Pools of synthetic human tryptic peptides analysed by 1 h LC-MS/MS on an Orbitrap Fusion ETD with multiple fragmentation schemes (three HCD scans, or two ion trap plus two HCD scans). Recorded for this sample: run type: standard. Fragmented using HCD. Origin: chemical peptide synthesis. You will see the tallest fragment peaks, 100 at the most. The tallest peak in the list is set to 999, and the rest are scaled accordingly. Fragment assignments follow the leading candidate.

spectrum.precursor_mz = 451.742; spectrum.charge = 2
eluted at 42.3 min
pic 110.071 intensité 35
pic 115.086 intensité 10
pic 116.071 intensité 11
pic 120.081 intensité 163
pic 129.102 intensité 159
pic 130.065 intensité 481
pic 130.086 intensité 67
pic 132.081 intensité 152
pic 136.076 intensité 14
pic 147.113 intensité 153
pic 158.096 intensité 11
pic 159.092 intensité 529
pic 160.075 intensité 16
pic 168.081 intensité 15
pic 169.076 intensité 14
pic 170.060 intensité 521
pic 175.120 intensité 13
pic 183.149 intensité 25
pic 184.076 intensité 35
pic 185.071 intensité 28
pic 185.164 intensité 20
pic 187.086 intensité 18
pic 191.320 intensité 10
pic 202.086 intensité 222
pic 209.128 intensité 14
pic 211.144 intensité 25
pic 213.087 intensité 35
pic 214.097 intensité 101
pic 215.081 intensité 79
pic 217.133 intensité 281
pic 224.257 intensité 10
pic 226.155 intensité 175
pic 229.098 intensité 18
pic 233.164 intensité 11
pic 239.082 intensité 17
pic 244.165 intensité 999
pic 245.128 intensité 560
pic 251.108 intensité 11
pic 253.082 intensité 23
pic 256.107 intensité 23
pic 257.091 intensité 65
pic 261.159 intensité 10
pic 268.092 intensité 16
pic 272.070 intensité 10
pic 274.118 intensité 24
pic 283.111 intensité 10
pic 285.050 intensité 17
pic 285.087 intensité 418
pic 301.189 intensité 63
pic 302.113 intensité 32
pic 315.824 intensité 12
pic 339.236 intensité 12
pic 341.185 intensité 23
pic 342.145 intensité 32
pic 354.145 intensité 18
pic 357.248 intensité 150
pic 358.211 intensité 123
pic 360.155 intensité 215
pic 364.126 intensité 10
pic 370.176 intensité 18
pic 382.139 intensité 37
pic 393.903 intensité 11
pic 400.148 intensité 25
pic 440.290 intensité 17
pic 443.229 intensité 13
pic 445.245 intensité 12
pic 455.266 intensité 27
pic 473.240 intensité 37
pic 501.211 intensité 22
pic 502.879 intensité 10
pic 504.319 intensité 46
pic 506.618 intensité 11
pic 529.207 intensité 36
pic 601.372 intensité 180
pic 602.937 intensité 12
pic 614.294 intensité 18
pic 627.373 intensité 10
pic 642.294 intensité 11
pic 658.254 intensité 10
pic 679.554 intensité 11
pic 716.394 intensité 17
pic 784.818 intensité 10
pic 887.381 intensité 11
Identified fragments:
y1: 147.113
y2: 244.165
y3: 357.248
y4: 504.319
y5: 601.372
y5++: 301.189
y6: 716.394
b2: 302.113
y1-H2O: 129.102
y1-NH3: 130.086
y2-H2O: 226.155
y3-H2O: 339.236
a2: 274.118
precursor-NH3++: 443.229
int. PFL: 358.211
int. DPF: 360.155
int. PFLP: 455.266
int. DPFL: 473.240
imm(F): 120.081
imm(W): 159.092
Putative peptide: WDPFLPK - 99%
Modifications: none
Elemental formula: C46H63N9O10
Theoretical neutral mass: 901.4698 Da
Intensity explained: 46%
Cleavages seen: 6 of 6